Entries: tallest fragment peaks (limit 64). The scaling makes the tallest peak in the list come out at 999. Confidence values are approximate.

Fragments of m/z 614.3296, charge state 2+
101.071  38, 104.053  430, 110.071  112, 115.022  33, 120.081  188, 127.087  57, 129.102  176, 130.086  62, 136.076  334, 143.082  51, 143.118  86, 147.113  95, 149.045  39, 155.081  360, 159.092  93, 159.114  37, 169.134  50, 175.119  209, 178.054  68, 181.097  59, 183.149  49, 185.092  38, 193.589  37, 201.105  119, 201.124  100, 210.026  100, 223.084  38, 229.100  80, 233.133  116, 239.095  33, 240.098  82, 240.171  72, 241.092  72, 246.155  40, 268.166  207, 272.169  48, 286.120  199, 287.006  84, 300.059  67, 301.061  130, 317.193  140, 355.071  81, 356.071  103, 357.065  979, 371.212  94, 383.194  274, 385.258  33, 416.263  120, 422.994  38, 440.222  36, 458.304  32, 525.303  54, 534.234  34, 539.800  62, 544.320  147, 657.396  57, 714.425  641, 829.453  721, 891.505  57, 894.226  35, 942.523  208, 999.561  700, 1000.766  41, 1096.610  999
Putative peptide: MPGLDGLQVAAR
Confidence in the match: 99%
Modifications: none | Chemical formula: C52H90N16O16S | Calculated mass: 1226.6441 Da | Precursor error: +0.4 ppm | Backbone bonds with an ion: 11 of 11 | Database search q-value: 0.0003 | Precursor neutral mass: 1226.645 Da | Residues whose order the peaks leave open: none
Assignments: y1 = 175.119; y2 = 246.155; y3 = 317.193; y4 = 416.263; y5 = 544.320; y6 = 657.396; y7 = 714.425; y8 = 829.453; y9 = 942.523; y10 = 999.561; y11 = 1096.610; b2 = 229.100; b3 = 286.120; y11-H2O++ = 539.800; a2 = 201.105; int(PG-CO) = 127.087; int(AA) = 143.082; int(PG) = 155.081; int(PGL) = 268.166; int(PGLD) = 383.194; imm. Q = 101.071; imm. M = 104.053

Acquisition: Protein cleavage by trypsin. Recorded on Orbitrap Fusion. Peaks come from MaxQuant's processed lists, in which most multiply charged fragments are given as 1+.